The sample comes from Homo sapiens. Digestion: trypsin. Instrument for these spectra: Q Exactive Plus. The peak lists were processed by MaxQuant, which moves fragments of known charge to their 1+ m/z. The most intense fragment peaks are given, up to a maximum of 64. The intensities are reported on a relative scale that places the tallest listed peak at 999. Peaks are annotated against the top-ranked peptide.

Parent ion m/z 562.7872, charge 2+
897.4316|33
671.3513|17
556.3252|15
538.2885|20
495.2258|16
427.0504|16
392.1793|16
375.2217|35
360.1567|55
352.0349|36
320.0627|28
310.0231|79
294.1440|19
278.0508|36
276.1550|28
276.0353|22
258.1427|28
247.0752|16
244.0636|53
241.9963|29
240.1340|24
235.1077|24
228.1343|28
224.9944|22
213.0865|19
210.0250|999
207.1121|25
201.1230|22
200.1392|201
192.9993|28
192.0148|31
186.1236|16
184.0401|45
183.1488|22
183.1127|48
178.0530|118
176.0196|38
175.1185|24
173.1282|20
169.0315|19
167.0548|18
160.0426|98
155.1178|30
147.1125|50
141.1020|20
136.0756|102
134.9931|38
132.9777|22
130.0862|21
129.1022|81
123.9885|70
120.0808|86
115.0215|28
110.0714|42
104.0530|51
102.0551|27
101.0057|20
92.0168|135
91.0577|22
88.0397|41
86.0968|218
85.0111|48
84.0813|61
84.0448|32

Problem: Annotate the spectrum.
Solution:
ion	m/z
y_1	147.11
y_2	276.16
y_3	375.22
y_4	538.29
y_7	897.43
b_2	228.13
y_1-H2O	129.10
y_1-NH3	130.09
y_2-H2O	258.14
a_2	200.14
internal IMD	360.16
internal DLY	392.18
imm(E-H2O)	84.04
imm(K-NH3)	84.08
imm(L/I)	86.10
imm(D)	88.04
imm(E)	102.06
imm(M)	104.05
imm(Y)	136.08

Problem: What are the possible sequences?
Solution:
#1 NIMDLYVEK (confident, 99%)

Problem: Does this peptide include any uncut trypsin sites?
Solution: The peptide contains none.

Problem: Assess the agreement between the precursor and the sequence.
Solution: Theoretical m/z = 562.7864, thus error = +1.3 ppm.

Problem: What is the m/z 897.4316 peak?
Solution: The ion y_7 gives the peak at m/z 897.4316; it corresponds to the last 7 residues (MDLYVEK), charge 1+.